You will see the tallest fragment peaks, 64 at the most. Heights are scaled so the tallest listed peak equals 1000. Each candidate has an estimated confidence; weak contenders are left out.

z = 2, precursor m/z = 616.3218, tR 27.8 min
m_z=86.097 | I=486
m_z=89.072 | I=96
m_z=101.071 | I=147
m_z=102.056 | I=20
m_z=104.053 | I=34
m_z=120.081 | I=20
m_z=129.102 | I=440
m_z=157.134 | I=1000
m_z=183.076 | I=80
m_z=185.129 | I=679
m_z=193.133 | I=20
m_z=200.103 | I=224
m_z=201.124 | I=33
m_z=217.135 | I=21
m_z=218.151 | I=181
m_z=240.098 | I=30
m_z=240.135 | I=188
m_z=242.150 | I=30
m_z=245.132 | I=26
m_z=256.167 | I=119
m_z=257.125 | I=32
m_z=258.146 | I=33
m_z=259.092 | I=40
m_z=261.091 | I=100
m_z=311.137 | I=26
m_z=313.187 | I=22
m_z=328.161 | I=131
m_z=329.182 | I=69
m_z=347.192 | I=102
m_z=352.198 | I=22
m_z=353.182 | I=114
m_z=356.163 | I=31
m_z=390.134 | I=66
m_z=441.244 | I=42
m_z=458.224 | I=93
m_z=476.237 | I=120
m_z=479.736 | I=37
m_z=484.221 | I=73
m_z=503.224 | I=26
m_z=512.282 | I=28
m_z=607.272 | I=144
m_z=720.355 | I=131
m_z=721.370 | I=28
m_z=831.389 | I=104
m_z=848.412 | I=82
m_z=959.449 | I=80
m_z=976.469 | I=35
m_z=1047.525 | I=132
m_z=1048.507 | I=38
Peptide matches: {"ALAQQLMEEKA": 0.99}
Chemical formula: C52H90N14O18S | Precursor error: +1.0 ppm | Explained intensity: 82% | Bond coverage: 8 of 10 | Observed mass: 1230.629 Da | Order not fixed by the main ion series: A1-L2, K10-A11
Peak identities:
m_z=86.097 | I=486 | label=immonium L/I
m_z=89.072 | I=96 | label=unknown
m_z=101.071 | I=147 | label=immonium Q
m_z=102.056 | I=20 | label=immonium E
m_z=104.053 | I=34 | label=immonium M
m_z=120.081 | I=20 | label=unknown
m_z=129.102 | I=440 | label=unknown
m_z=157.134 | I=1000 | label=a2
m_z=183.076 | I=80 | label=unknown
m_z=185.129 | I=679 | label=b2
m_z=193.133 | I=20 | label=unknown
m_z=200.103 | I=224 | label=int. AQ
m_z=201.124 | I=33 | label=y2-NH3
m_z=217.135 | I=21 | label=int. LM-CO
m_z=218.151 | I=181 | label=y2
m_z=240.098 | I=30 | label=unknown
m_z=240.135 | I=188 | label=int. EK-H2O
m_z=242.150 | I=30 | label=int. QL
m_z=245.132 | I=26 | label=int. LM
m_z=256.167 | I=119 | label=b3
m_z=257.125 | I=32 | label=int. QQ
m_z=258.146 | I=33 | label=int. EK
m_z=259.092 | I=40 | label=int. EE
m_z=261.091 | I=100 | label=int. ME
m_z=311.137 | I=26 | label=unknown
m_z=313.187 | I=22 | label=int. LAQ
m_z=328.161 | I=131 | label=int. AQQ
m_z=329.182 | I=69 | label=y3-H2O
m_z=347.192 | I=102 | label=y3
m_z=352.198 | I=22 | label=unknown
m_z=353.182 | I=114 | label=unknown
m_z=356.163 | I=31 | label=unknown
m_z=390.134 | I=66 | label=int. MEE
m_z=441.244 | I=42 | label=int. LAQQ
m_z=458.224 | I=93 | label=y4-H2O
m_z=476.237 | I=120 | label=y4
m_z=479.736 | I=37 | label=y8-H2O++
m_z=484.221 | I=73 | label=unknown
m_z=503.224 | I=26 | label=unknown
m_z=512.282 | I=28 | label=b5
m_z=607.272 | I=144 | label=y5
m_z=720.355 | I=131 | label=y6
m_z=721.370 | I=28 | label=unknown
m_z=831.389 | I=104 | label=y7-NH3
m_z=848.412 | I=82 | label=y7
m_z=959.449 | I=80 | label=y8-NH3
m_z=976.469 | I=35 | label=y8
m_z=1047.525 | I=132 | label=y9
m_z=1048.507 | I=38 | label=unknown

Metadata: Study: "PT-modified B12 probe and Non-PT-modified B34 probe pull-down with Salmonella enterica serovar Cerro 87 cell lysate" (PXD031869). The sample was obtained from Salmonella enterica subsp. enterica serovar Cerro. Sample details: strain: Cerro 87; material: cell lysate pull-down; medium: LB; treatment: PT-modified DNA probe B12 pull-down. The peptides come from proteins digested with trypsin. Instrument | Q Exactive.